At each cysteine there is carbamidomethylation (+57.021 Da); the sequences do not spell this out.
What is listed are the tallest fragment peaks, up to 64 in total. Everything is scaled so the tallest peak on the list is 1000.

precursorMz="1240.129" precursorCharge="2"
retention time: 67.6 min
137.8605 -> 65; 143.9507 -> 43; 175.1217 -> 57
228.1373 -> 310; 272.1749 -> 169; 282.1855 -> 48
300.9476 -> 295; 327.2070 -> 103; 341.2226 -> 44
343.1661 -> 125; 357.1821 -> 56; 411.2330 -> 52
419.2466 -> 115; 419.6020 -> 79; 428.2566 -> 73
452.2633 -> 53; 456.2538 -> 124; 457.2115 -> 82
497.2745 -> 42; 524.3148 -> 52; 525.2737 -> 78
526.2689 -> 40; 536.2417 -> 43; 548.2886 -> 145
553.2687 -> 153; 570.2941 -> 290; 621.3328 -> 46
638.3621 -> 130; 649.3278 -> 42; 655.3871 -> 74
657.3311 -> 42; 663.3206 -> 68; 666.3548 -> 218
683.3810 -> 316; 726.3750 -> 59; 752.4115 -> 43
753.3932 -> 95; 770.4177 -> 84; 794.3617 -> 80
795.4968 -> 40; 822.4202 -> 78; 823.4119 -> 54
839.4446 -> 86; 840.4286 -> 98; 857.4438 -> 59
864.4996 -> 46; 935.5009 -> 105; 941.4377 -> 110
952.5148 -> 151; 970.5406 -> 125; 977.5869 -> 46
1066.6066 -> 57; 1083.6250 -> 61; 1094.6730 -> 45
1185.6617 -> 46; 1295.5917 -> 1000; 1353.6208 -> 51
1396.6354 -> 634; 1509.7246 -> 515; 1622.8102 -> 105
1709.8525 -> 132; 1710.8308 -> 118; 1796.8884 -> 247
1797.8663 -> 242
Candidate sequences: {"LNVENISSIITPQEFMDEFPR": 0.99}
Molecular formula: C110H171N27O36S
Calculated mass: 2478.2101 Da
Protein: asparagine synthase (glutamine-hydrolyzing) (asnB, A0AAW8RFJ6)
Taxon: Carnobacterium divergens
Precursor neutral mass: 2478.243 Da
Residues whose order the peaks leave open: L1-N2, P12-E14
Labelled peaks:
175.1217: y1
272.1749: y2
419.2466: y3
548.2886: y4
663.3206: y5
794.3617: y6
941.4377: y7
1295.5917: y10
1396.6354: y11
1509.7246: y12
1622.8102: y13
1709.8525: y14
1796.8884: y15
228.1373: b2
327.2070: b3
456.2538: b4
570.2941: b5
683.3810: b6
770.4177: b7
857.4438: b8
970.5406: b9
1083.6250: b10
553.2687: b5-NH3
666.3548: b6-NH3
752.4115: b7-H2O
753.3932: b7-NH3
839.4446: b8-H2O
840.4286: b8-NH3
952.5148: b9-H2O
1066.6066: b10-NH3
428.2566: a4
655.3871: a6
343.1661: internal NVE
357.1821: internal ENI
457.2115: internal NVEN

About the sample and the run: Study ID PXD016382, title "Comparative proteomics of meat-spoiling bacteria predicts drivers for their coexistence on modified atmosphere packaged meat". Experimental condition: material: bacterial cells; medium: meat simulation medium; time: exponential growth phase. The protease used was trypsin. The mass spectrometer used was Q Exactive HF-X, with HCD as the fragmentation method.